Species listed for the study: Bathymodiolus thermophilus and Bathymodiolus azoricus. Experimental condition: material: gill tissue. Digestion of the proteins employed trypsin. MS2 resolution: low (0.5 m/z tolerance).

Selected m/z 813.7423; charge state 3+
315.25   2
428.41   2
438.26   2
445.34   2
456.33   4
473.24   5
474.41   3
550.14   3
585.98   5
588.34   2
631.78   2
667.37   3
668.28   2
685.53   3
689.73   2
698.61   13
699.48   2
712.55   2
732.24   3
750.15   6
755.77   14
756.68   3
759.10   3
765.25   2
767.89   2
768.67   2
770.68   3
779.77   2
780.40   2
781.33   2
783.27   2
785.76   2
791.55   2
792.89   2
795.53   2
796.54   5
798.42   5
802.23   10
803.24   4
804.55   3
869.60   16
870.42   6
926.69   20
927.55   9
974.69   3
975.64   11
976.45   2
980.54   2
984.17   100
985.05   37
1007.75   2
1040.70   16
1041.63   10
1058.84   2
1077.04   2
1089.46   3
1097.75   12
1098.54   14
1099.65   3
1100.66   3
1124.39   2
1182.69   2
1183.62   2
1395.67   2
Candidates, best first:
  SSANIDNIDNPSITQTGQSHVLK (highly likely)
Modifications: none
Explained intensity: 52%
Cleavages seen: 6 of 22
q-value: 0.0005
Precursor neutral mass: 2438.205 Da
Order not fixed by the main ion series: S1-A3, N7-N10, P11-I13, T14-K23
Peak assignments:
473.24 b5
588.34 b6
698.61 y13++
755.77 y14++ or y21+++
798.42 b8-NH3
869.60 y8 or y16++
926.69 y17++
984.17 y18++
1040.70 y19++
1097.75 y20++
1098.54 y10
1099.65 y10 M+1
1395.67 y13